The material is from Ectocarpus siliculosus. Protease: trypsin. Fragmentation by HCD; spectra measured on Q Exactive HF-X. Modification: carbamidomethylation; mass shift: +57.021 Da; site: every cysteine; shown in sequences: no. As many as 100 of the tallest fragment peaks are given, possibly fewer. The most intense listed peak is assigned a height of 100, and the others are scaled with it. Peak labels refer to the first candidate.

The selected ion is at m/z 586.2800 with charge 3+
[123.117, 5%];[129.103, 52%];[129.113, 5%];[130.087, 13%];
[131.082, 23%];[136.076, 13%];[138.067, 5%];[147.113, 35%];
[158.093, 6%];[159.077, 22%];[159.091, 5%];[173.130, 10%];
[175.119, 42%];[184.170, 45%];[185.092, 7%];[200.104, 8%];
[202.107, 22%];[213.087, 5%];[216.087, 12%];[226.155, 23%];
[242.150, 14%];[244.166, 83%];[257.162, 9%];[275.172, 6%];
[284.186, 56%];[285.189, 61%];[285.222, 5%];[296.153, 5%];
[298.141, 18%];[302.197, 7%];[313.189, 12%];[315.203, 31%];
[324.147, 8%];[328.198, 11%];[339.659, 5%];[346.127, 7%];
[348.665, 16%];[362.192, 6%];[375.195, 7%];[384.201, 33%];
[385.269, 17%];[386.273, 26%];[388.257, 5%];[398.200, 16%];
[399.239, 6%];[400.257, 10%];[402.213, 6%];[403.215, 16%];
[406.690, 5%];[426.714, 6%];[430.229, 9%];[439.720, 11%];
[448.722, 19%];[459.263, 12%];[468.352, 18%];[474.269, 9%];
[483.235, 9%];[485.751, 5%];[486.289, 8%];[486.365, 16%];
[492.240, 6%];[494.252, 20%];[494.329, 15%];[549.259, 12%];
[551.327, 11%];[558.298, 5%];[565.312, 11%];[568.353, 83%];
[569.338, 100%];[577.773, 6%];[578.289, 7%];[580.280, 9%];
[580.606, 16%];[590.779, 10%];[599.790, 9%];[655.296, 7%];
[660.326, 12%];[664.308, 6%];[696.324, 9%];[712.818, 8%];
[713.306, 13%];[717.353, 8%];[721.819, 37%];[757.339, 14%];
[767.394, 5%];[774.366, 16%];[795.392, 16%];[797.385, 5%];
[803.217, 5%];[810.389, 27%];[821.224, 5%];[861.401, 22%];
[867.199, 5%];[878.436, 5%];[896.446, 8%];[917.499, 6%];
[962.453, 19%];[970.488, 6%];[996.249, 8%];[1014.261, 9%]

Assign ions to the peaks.
147.113 (y1+ +K) | 244.166 (y2+ +P) | 315.203 (y3+ +A) | 430.229 (y4+ +D) | 660.326 (y6+ +TE) | 774.366 (y7+ +N) | 861.401 (y8+ +S) | 962.453 (y9+ +T) | 717.353 (y13++) | 810.389 (y14++ +W) | 324.147 (b2+ +HW) | 298.141 (b4++ +RD) | 696.324 (b5+ +T) | 348.665 (b5++) | 795.392 (b6+ +V) | 398.200 (b6++) | 896.446 (b7+ +T) | 448.722 (b7++) | 492.240 (b8++ +S) | 549.259 (b9++ +N) | 599.790 (b10++ +T) | 664.308 (b11++ +E) | 721.819 (b12++ +D) | 757.339 (b13++ +A) | 129.103 (y1-H2O+) | 130.087 (y1-NH3+) | 226.155 (y2-H2O+) | 339.659 (b5-H2O++) | 878.436 (b7-H2O+) | 439.720 (b7-H2O++) | 483.235 (b8-H2O++) | 590.779 (b10-H2O++) | 655.296 (b11-H2O++) | 712.818 (b12-H2O++) | 713.306 (b12-NH3++) | 296.153 (a2+) | 767.394 (a6+) | 580.280 (precursor-H2O+++) | 580.606 (precursor-NH3+++) | 346.127 (internal-TED) | 129.113 (imm R) | 159.091 (imm W)

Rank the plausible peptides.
{"HWRDTVTSNTEDAPK": 0.99}

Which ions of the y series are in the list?
y1, y2, y3, y4, y6, y7, y8, y9, y13 and y14.

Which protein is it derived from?
Similar to Uncharacterized protein conserved in bacteria with a cystatin-like fold (Esi_0022_0120, D8LIH9), residues 88 to 102.